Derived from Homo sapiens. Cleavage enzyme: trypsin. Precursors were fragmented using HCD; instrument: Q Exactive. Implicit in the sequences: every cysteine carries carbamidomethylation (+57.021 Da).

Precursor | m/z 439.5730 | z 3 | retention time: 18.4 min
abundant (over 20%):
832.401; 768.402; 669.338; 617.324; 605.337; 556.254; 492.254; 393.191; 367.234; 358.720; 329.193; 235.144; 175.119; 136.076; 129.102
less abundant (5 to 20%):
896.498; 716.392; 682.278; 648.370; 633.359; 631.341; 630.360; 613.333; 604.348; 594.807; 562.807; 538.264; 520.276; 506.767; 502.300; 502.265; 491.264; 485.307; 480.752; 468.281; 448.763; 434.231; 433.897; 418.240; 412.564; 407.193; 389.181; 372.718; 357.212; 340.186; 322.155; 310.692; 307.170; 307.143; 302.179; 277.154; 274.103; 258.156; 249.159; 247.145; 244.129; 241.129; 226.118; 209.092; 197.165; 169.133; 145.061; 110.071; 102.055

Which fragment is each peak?
mz,ion
175.119,y1
322.155,y2
393.191,y3
556.254,y4
669.338,y5
832.401,y6
480.752,y7^2
538.264,y8^2
594.807,y9^2
357.212,b3
485.307,b4
648.370,b5
258.156,y2-64
329.193,y3-64
492.254,y4-64
605.337,y5-64
768.402,y6-64
896.498,y7-64
562.807,y9-64^2
340.186,b3-17
468.281,b4-17
630.360,b5-18
631.341,b5-17
372.718,b6-17^2
418.240,parent-64^3
433.897,parent-17^3
407.193,int DKY
520.276,int IDKY
136.076,imm. Y
434.231,parent-17^3+i

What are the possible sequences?
KIDKYLYAM[+15.9949]R (very strong, 99%)

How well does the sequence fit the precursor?
A theoretical m/z of 439.5726 puts the error at +1.0 ppm.

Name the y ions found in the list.
y1, y2, y3, y4, y5, y6, y7, y8 and y9.